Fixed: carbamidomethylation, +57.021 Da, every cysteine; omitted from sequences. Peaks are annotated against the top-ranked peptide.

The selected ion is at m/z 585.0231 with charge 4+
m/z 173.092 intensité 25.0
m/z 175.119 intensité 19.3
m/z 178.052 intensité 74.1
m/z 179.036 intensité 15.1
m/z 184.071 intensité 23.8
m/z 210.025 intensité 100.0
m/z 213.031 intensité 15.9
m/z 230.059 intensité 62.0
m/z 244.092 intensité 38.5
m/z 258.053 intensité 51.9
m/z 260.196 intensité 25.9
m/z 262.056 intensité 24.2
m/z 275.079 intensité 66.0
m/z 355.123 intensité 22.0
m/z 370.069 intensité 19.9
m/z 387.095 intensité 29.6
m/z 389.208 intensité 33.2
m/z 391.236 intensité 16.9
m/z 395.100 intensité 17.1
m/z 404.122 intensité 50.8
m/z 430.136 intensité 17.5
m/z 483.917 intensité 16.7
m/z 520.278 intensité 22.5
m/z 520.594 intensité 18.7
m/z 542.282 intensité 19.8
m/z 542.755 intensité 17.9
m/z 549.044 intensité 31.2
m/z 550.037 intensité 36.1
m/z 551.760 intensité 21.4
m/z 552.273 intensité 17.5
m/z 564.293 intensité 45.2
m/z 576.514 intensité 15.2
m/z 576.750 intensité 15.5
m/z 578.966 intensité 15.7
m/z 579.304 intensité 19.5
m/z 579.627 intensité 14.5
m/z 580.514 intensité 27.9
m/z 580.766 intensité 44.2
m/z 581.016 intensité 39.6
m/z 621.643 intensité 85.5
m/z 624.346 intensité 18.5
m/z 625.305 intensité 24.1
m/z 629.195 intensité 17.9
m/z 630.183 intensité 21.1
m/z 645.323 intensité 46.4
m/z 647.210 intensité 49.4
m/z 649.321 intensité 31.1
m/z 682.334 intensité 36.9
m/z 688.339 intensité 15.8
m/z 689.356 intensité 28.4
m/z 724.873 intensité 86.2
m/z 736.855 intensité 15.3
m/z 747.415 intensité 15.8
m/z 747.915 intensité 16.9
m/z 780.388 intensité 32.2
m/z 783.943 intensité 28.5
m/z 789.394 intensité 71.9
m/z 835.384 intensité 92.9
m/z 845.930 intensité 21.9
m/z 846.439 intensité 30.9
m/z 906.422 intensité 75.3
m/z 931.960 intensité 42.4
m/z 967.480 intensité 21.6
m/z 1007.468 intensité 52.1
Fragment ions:
* 260.196 = y2
* 391.236 = y3
* 520.278 = y4
* 649.321 = y5
* 835.384 = y7
* 906.422 = y8
* 1007.468 = y9
* 625.305 = y11^2
* 689.356 = y12^2
* 724.873 = y13^2
* 789.394 = y14^2
* 845.930 = y15^2
* 564.293 = y15^3
* 931.960 = y17^2
* 621.643 = y17^3
* 967.480 = y18^2
* 645.323 = y18^3
* 688.339 = y19^3
* 275.079 = b2
* 404.122 = b3
* 647.210 = b6
* 258.053 = b2-NH3
* 387.095 = b3-NH3
* 629.195 = b6-H2O
* 630.183 = b6-NH3
* 580.514 = parent-H2O^4
* 580.766 = parent-NH3^4
* 173.092 = TA internal
* 244.092 = NE internal
* 581.016 = parent-NH3^4 iso1
* 846.439 = y15^2 iso1
Top hit: CNEAGDIEAKNKTAGEEEMIK - 99%
Elemental formula: C94H157N27O38S2 | Precursor mass error: +0.4 ppm | Backbone bonds with an ion: 15 of 20 | From protein: Protein FRG1 (Frg1, P97376) | Protein positions: 159-179 | Species: Mus musculus | Observed mass: 2336.063 Da | Stretches of unproven order: C1-N2, G5-D6, N11-K12, G15-E16, I20-K21

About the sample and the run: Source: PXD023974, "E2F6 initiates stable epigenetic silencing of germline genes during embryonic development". Organism of origin: Mus musculus. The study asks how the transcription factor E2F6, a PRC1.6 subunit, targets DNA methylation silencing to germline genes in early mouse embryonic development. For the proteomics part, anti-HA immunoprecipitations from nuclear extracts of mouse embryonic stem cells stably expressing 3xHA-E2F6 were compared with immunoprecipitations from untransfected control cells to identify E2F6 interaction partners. Sample details: strain: E14TG2a embryonic stem cells; material: nuclear extract; genotype: 3xHA-E2F6 expressing; treatment: anti-HA immunoprecipitation. Acquired on Q Exactive Plus.